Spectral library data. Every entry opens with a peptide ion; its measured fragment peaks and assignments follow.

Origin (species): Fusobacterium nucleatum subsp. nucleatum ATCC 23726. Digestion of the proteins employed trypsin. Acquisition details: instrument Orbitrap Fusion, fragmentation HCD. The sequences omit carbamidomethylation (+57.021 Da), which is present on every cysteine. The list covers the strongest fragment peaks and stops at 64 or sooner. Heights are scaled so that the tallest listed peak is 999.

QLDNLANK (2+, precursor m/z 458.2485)
101.070	105	a1
110.071	200	?
120.044	75	?
120.080	151	?
129.066	96	?
129.102	999	y1-H2O
130.086	249	y1-NH3
136.075	369	?
141.066	81	?
146.060	72	?
147.112	448	y1
173.461	75	?
174.055	401	?
196.145	313	?
197.129	966	?
209.093	130	?
214.155	306	a2
224.139	107	b2-H2O
225.124	251	b2-NH3
226.119	377	?
228.135	66	int. NL
230.078	304	int. DN
231.078	64	?
243.146	72	y2-H2O
244.129	180	y2-NH3
244.171	108	?
261.156	611	y2
297.156	106	?
298.143	90	?
301.142	78	?
303.179	101	?
315.168	103	y3-NH3
323.159	114	?
332.194	469	y3
337.156	79	?
339.167	123	b3-H2O
340.154	130	b3-NH3
343.163	254	int. LDN
373.188	115	?
378.679	88	?
387.682	103	?
397.174	69	?
409.176	155	?
414.203	99	int. DNLA
421.222	124	?
426.205	100	?
436.187	64	?
437.174	89	?
445.279	210	y4
449.245	251	parent-H2O^2+
453.212	369	b4-H2O
454.204	217	?
522.262	86	?
536.247	79	?
538.302	170	?
539.296	69	?
542.298	63	y5-NH3
559.320	134	y5
566.297	409	b5-H2O
567.292	253	?
637.336	183	b6-H2O
657.327	154	y6-NH3
674.351	314	y6
752.371	97	b7-NH3
Estimated confidence: very strong

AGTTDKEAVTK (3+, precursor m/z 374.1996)
113.071	45	?
128.071	39	?
128.107	63	?
129.066	101	b2
129.102	967	y1-H2O
130.086	568	y1-NH3
131.084	59	?
136.076	303	?
141.065	41	?
143.118	105	?
147.113	999	y1
157.134	95	?
158.093	40	?
159.076	71	?
171.113	66	?
173.128	80	?
173.424	66	?
173.461	83	?
175.118	148	?
181.134	414	?
185.129	58	?
189.088	38	?
189.124	222	?
199.144	169	?
199.181	456	?
200.142	51	?
201.124	42	y4-NH3^2+
207.114	85	?
209.129	387	?
218.148	44	?
226.120	80	?
227.177	100	?
230.151	100	y2-H2O
236.139	60	?
240.134	48	?
242.150	72	?
244.131	59	?
247.109	89	?
248.161	265	y2
249.161	42	?
258.145	54	?
260.198	349	?
265.121	40	?
275.209	104	?
284.200	44	?
287.010	62	?
329.193	56	?
347.230	55	y3
355.236	397	?
418.266	91	y4
428.245	49	?
444.213	38	?
446.240	57	y8^2+
467.231	107	?
515.270	46	?
516.266	54	y10-H2O^2+
545.264	39	?
547.312	81	y5
614.289	40	?
631.374	38	?
675.401	63	y6
685.321	38	b7-H2O
703.319	40	b7
790.426	48	y7
Estimated confidence: very strong

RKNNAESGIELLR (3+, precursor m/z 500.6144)
129.103	43	?
143.118	75	?
158.094	115	y1-NH3
173.092	41	?
173.424	67	?
173.460	81	?
175.119	425	y1
226.125	57	?
243.136	64	int. IE
248.636	53	b4-NH3^2+
261.644	169	?
270.158	117	?
271.176	76	y2-NH3
275.642	221	?
278.670	304	?
283.662	68	b5-H2O^2+
284.156	145	b5-NH3^2+
288.204	102	y2
292.668	62	b5^2+
299.157	104	?
317.160	107	?
327.149	92	?
334.679	121	?
339.672	54	?
343.193	91	?
344.177	50	?
348.678	61	b6-NH3^2+
357.191	54	b6^2+
361.200	160	?
387.194	46	?
399.249	70	b3
401.289	297	y3
424.175	41	?
440.205	60	?
441.192	78	?
458.217	304	?
463.252	47	?
467.207	87	?
471.762	77	?
472.273	58	?
483.254	47	?
484.235	153	?
494.946	50	parent-NH3^3+
496.265	98	b4-NH3
512.321	79	y4-H2O
513.297	171	b4
530.333	774	y4
556.333	93	a5
567.300	51	b5-NH3
584.328	103	b5
624.329	62	?
629.359	46	?
643.414	181	y5
685.377	66	a6
686.375	70	?
700.439	463	y6
713.373	125	b6
769.456	56	y7-H2O
770.440	57	y7-NH3
787.471	999	y7
840.403	57	b8-NH3
857.427	186	b8
898.502	111	y8-H2O
916.513	273	y8
Estimated confidence: very strong

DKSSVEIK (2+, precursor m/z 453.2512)
102.054	31	immonium E
110.071	54	?
129.102	999	y1-H2O
129.121	20	?
130.086	202	y1-NH3
131.082	36	?
136.076	31	?
139.086	24	?
141.102	43	?
147.113	315	y1
157.098	20	?
157.133	33	?
169.097	31	int. SV-H2O
171.113	39	?
173.447	88	?
175.118	21	?
184.108	75	?
187.108	39	int. SV
198.123	46	?
199.108	41	?
209.093	189	?
215.140	27	?
216.133	25	a2
226.119	245	b2-H2O
227.108	42	?
229.119	79	int. VE
239.115	50	?
242.186	39	y2-H2O
244.130	107	b2
256.129	116	int. SSV-H2O
260.198	331	y2
274.140	67	int. SSV
313.150	43	b3-H2O
316.152	76	int. SVE
331.160	39	b3
352.200	19	?
353.201	65	?
355.164	19	?
371.230	98	y3-H2O
373.206	55	?
375.189	46	?
385.175	56	?
387.228	30	y7-NH3^2+
389.239	69	y3
395.737	45	y7^2+
403.184	252	int. SSVE
436.235	19	?
444.246	31	parent-H2O^2+
488.299	59	?
489.295	29	?
499.258	26	?
516.267	30	?
517.262	41	b5
541.286	82	?
575.339	114	y5
576.334	41	?
577.307	24	?
628.298	36	b6-H2O
629.288	20	?
644.357	34	y6-H2O
646.305	44	b6
662.374	475	y6
723.332	21	?
739.397	21	?
Estimated confidence: very strong